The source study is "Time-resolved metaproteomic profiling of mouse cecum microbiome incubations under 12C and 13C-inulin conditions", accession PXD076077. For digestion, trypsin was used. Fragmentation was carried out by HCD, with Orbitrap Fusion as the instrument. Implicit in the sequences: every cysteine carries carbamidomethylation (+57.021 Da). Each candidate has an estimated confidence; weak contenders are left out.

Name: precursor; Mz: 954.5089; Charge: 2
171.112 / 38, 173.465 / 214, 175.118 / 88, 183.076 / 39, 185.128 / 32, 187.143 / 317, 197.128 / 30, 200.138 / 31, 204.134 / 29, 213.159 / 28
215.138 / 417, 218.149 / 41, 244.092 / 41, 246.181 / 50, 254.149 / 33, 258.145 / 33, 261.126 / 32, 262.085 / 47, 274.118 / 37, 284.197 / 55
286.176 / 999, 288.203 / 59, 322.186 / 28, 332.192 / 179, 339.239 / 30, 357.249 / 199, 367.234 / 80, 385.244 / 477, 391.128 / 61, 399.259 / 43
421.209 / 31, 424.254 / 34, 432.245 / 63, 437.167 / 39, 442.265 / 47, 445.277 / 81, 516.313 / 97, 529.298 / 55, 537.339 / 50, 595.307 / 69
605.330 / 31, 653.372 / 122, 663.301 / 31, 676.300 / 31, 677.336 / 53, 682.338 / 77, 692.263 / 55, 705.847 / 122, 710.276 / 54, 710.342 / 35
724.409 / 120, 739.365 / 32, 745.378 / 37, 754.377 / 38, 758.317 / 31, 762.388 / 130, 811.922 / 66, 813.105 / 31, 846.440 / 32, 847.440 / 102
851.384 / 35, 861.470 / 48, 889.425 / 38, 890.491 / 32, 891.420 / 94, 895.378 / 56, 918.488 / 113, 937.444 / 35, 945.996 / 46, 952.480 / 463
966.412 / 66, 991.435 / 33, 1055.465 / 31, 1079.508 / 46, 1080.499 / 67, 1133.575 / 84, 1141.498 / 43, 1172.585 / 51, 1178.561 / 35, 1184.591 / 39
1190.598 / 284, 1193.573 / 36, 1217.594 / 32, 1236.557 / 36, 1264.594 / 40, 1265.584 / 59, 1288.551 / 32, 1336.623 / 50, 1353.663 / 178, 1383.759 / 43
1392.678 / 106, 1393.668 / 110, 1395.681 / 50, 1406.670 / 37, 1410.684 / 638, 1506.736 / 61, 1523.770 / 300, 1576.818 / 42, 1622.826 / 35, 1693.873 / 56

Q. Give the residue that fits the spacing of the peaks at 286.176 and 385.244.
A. Between the peaks lies a gap of 99.068, matching valine (V), for which the residue mass is 99.068.

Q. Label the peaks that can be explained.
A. 218.149 [y2 +AK], 332.192 [y3 +N], 445.277 [y4 +L], 516.313 [y5 +A], 653.372 [y6 +H], 724.409 [y7 +A], 861.470 [y8 +H], 918.488 [y9 +G], 1133.575 [y11 +SQ], 1190.598 [y12 +G], 1353.663 [y13 +Y], 677.336 [y13²⁺], 1410.684 [y14 +G], 705.847 [y14²⁺], 1523.770 [y15 +I], 762.388 [y15²⁺], 1622.826 [y16 +V], 811.922 [y16²⁺], 1693.873 [y17 +A], 847.440 [y17²⁺], 215.138 [b2 +TI], 286.176 [b3 +A], 385.244 [b4 +V], 1576.818 [b16], 200.138 [y2-H2O], 1172.585 [y12-H2O], 1393.668 [y14-NH3], 1506.736 [y15-NH3], 197.128 [b2-H2O], 367.234 [b4-H2O], 537.339 [b6-H2O], 187.143 [a2], 357.249 [a4], 945.996 [prec-NH3²⁺], 171.112 [AV internal], 185.128 [IA internal], 213.159 [VI internal], 284.197 [IAV internal], 322.186 [HAL internal]

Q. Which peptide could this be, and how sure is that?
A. TIAVIGYGSQGHAHALNAK (prob. 0.99)

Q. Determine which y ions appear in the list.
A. y2, y3, y4, y5, y6, y7, y8, y9, y11, y12, y13, y14, y15, y16 and y17.

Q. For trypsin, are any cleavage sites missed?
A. It has none.

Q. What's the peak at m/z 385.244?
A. Peak at m/z 385.244, assigned b4: the first 4 residues (TIAV), charge 1+.

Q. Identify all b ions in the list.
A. b2, b3, b4 and b16.